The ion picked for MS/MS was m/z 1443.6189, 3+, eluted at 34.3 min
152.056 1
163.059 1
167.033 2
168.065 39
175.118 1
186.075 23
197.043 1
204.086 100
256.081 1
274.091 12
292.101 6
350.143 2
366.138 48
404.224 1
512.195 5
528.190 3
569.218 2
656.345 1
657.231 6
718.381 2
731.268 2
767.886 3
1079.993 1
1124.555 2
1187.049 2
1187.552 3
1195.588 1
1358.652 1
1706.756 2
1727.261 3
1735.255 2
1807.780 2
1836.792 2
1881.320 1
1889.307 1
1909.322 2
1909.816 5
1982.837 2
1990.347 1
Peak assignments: no assignments
Best match: unidentified

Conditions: Proteins were digested with trypsin. Fragmented using HCD.